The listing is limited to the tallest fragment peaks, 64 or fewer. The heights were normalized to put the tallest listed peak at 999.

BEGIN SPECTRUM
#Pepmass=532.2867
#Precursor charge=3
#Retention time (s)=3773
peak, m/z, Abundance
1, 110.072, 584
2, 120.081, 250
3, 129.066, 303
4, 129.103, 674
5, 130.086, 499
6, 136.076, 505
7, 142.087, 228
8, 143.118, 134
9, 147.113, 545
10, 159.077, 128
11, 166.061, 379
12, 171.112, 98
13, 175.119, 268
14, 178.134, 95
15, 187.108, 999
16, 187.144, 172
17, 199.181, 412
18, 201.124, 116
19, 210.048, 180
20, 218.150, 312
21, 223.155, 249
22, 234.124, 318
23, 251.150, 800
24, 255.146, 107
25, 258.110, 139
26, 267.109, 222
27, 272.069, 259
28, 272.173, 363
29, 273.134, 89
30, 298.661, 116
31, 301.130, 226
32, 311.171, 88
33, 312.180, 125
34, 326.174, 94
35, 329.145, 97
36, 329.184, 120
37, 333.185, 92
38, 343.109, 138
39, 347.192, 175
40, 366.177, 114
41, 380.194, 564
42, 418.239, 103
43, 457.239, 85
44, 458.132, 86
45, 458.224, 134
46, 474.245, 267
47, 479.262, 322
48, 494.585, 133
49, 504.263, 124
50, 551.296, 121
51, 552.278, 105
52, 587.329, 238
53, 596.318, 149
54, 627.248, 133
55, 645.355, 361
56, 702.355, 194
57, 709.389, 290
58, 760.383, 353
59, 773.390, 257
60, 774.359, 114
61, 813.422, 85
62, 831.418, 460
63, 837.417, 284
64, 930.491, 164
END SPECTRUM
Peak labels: 110.072 [immonium H] | 129.103 [y(1)-H2O] | 130.086 [y(1)-NH3] | 147.113 [y(1)] | 201.124 [y(2)-NH3] | 218.150 [y(2)] | 223.155 [a(2)] | 251.150 [b(2)] | 329.145 [int(QEA)] | 329.184 [y(3)-H2O] | 333.185 [b(5)++] | 347.192 [y(3)] | 366.177 [int(HEV)] | 380.194 [b(3)] | 418.239 [b(7)++] | 457.239 [y(4)-H2O] | 458.224 [y(4)-NH3] | 479.262 [b(4)] | 504.263 [b(9)++] | 552.278 [int(HEVK(cm))] | 645.355 [y(6)] | 760.383 [y(7)] | 831.418 [y(8)] | 930.491 [y(9)]
Ranking:
- LHEVK(cm)VADGLQEAK (confidence 0.75)

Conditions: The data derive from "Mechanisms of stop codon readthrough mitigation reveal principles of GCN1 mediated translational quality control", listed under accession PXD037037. Species in the dataset: Caenorhabditis elegans and Homo sapiens. The enzyme used for digestion was trypsin. MS instrument: Q Exactive HF | fragmentation: HCD.